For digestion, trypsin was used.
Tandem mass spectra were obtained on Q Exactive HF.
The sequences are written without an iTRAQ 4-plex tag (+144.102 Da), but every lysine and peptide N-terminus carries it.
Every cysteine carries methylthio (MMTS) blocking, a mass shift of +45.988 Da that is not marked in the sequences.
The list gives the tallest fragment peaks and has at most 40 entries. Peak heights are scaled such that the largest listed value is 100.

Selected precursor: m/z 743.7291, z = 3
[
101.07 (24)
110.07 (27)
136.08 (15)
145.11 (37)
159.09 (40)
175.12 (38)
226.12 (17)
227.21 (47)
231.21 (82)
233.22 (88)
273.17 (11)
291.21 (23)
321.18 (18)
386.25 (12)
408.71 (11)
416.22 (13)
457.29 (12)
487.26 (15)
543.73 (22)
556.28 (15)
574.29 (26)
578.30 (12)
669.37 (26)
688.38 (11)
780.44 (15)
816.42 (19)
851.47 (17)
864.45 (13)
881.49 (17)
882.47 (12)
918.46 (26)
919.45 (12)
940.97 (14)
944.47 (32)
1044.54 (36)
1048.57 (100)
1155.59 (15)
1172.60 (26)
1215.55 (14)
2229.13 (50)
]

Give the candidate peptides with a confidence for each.
AAEASLEQLQYTQQHLVR, 99%

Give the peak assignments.
y1 = 175.12; y6 = 780.44; y7 = 881.49; y8 = 1044.54; y9 = 1172.60; b3 = 416.22; b4 = 487.26; b5 = 574.29; b7 = 816.42; b8 = 944.47; y7-NH3 = 864.45; y9-NH3 = 1155.59; y9-NH3++ = 578.30; b5-H2O = 556.28; b6-H2O = 669.37; imm(Q) = 101.07; imm(H) = 110.07; imm(Y) = 136.08; cleaved tag = 145.11

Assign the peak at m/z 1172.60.
m/z 1172.60 is identified as y9, representing the last 9 residues (QYTQQHLVR), charge 1+.

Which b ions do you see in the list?
b3, b4, b5, b7 and b8.

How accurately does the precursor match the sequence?
Taking 743.7297 as the calculated m/z, the error equals -0.7 ppm.